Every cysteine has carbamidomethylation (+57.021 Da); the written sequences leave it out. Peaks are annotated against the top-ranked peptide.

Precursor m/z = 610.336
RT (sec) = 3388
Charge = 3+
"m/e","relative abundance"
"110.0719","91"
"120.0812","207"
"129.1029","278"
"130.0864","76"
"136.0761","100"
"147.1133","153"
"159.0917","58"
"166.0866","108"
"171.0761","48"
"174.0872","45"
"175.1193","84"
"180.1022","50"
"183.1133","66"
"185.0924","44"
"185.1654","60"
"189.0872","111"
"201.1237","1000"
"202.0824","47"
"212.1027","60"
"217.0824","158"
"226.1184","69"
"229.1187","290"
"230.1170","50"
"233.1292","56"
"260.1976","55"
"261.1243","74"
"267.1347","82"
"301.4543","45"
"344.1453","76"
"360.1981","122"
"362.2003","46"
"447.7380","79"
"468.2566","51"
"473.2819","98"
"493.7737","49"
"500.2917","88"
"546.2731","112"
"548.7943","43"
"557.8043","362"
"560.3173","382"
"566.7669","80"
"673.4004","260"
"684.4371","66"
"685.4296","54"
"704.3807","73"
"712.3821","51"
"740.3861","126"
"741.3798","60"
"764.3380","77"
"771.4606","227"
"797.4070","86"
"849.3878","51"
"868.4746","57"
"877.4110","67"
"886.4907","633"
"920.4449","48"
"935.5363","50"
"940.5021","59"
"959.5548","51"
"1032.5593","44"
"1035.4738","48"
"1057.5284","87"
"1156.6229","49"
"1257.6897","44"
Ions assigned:
175.1193: y1
360.1981: y3
473.2819: y4
560.3173: y5
673.4004: y6
935.5363: y8
1257.6897: y12
217.0824: b2
797.4070: b8
447.7380: b9^2
1057.5284: b10
189.0872: a2
226.1184: internal PGA
136.0761: imm. Y
Leading candidate: SELNKPGAPYVLSLANR (almost certain)
Formula: C81H133N23O25 | Calculated monoisotopic mass: 1827.9843 Da | Cleavages seen: 10 of 16 | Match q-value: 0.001 | Peptide ends: one end was not made by the enzyme

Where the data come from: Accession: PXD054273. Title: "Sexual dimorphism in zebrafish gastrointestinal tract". Source species: Danio rerio. Label-free proteomics of the zebrafish gastrointestinal tract to identify proteins underlying sexual dimorphism in digestion, absorption and drug metabolism. Experimental condition: material: gastrointestinal tract. Digested with trypsin. How were the spectra acquired? On Q Exactive HF, using HCD.